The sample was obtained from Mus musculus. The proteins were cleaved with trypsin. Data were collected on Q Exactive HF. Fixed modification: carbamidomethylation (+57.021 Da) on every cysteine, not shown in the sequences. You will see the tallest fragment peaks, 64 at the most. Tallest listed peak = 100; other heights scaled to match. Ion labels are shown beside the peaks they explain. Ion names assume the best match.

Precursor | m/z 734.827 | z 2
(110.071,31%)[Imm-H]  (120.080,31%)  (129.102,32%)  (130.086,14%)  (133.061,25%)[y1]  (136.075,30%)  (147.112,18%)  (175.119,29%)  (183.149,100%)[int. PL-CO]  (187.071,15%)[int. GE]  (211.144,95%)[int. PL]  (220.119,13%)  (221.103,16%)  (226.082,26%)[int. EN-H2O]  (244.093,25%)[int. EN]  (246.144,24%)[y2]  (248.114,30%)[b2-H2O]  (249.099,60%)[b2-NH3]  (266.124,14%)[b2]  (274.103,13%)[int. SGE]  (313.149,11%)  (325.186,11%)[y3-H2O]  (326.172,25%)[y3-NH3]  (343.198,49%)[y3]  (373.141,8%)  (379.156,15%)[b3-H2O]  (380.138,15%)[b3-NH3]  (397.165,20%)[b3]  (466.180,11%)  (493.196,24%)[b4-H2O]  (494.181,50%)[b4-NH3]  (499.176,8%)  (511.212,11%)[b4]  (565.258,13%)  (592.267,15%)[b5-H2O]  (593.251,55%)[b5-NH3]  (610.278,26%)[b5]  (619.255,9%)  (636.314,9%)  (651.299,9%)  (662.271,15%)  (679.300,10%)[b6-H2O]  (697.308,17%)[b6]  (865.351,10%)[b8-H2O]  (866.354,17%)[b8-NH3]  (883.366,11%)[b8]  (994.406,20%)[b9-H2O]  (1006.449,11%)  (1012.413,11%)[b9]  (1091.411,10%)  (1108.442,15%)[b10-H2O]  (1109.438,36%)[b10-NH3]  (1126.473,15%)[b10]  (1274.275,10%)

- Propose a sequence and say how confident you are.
  * QHMNVSGEENPLN, 0.99